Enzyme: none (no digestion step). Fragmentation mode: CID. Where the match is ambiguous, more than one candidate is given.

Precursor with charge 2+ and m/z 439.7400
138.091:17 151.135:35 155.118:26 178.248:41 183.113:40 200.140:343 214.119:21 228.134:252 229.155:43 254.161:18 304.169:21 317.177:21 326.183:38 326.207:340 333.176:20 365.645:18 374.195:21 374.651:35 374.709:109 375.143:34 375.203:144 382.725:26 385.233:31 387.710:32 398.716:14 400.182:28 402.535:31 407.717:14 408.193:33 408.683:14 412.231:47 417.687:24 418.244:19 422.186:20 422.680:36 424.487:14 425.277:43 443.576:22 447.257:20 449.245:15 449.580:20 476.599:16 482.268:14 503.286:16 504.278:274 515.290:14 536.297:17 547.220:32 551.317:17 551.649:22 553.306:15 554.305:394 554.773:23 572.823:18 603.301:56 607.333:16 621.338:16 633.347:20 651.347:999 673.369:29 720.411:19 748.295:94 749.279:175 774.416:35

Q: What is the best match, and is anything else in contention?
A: NLFGGTAAK
Match probability: 99%

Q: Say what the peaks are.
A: 651.347 [y7], 200.140 [a2], 504.278 [y6], 228.134 [b2], 375.203 [b3], 447.257 [y5]
Probable second peptide in the scan: SPSGAM[Oxidation]SNL (2+), giving 333.176 [y3], 400.182 [b5], 547.220 [b6], 748.295 [b8]